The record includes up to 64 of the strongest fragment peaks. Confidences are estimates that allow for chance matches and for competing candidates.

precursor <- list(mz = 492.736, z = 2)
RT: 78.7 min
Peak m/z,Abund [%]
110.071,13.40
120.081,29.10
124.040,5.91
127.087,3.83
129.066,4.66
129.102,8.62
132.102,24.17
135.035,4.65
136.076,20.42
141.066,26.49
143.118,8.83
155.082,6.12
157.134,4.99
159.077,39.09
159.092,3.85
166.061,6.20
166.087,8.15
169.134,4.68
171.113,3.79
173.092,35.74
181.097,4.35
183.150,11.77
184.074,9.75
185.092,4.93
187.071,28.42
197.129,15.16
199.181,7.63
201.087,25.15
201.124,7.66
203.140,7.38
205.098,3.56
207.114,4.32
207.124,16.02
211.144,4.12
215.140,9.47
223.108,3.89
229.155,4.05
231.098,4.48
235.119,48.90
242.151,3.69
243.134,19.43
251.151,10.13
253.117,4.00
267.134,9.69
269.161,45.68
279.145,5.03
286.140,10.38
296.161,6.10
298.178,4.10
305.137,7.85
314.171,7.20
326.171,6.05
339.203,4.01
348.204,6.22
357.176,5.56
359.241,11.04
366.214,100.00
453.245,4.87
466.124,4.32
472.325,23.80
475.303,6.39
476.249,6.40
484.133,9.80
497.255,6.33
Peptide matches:
* GEVAMMPHL 0.99
Modifications: none; Organism: Homo sapiens; Neutral mass: 983.457 Da
Identified fragments: 366.21 -> y3 | 269.16 -> y2 | 159.08 -> a2 | 187.07 -> b2 | 132.10 -> y1 | 110.07 -> immonium H | 286.14 -> b3 | 251.15 -> y2-H2O | 497.26 -> y4 | 348.20 -> y3-H2O | 357.18 -> b4

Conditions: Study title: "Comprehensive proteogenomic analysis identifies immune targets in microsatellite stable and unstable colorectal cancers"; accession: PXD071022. The biological source of the sample is Homo sapiens. Sample conditions: material: primary tumor tissue (large intestine); clinical group: colorectal adenocarcinoma; extract: HLA class I peptides (W6/32 immunoprecipitation). The peptides went into the measurement without being digested by a protease. What were the spectra measured on? Orbitrap Ascend.